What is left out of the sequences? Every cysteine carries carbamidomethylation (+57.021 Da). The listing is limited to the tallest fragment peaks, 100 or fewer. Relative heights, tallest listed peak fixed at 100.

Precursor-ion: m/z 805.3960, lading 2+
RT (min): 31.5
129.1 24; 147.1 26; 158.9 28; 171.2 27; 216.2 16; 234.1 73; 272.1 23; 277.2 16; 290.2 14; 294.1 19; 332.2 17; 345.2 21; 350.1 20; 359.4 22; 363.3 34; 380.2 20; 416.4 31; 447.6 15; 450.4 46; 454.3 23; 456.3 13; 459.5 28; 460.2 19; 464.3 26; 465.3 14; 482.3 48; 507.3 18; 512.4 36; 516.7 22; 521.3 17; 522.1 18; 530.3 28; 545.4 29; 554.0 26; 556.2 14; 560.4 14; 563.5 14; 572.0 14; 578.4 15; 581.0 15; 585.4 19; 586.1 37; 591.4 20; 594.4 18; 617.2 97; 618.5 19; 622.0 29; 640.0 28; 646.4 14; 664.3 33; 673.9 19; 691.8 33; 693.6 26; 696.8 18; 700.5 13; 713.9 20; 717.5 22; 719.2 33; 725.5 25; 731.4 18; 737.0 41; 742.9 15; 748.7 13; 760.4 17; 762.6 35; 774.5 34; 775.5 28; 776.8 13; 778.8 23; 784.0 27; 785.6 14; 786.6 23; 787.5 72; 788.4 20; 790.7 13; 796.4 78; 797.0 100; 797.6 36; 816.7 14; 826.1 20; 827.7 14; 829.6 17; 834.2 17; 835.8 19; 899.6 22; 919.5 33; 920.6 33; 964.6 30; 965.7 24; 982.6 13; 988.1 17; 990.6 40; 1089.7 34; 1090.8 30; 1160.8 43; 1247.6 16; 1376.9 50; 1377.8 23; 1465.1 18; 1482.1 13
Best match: RDQFVASDAVASESK (prob. 99%)
Calculated monoisotopic mass: 1608.7744 Da | Backbone bonds with an ion: 9 of 14 | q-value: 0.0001 | Protein: DUF3313 domain-containing protein (KEC54_18850, A0A1P8QRK5) | Position in protein: 41-55 | Observed mass: 1608.777 Da | Residues the ladder does not order: R1-V5, S7-D8
Fragment assignments: y1 at 147.1; y2 at 234.1; y3 at 363.3; y4 at 450.4; y5 at 521.3; b4-17 at 530.3; b5 at 646.4; b6-17 at 700.5; b6 at 717.5; b7-18 at 786.6; b7-17 at 787.5; b7-17+i at 788.4; p-18(2+) at 796.4; b8 at 919.5; y10 at 964.6; b9 at 990.6; b10 at 1089.7; b11 at 1160.8; b12 at 1247.6

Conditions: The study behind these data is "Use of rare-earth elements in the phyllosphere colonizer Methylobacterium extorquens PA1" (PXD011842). The sample material stems from Methylorubrum extorquens PA1. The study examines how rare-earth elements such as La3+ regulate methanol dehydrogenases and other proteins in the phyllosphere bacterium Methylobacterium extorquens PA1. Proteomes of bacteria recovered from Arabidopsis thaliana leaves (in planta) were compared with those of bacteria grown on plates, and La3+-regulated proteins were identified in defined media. Digested with trypsin. Acquired on Orbitrap Fusion with HCD. Low-resolution MS/MS; allow 0.5 m/z on fragment masses.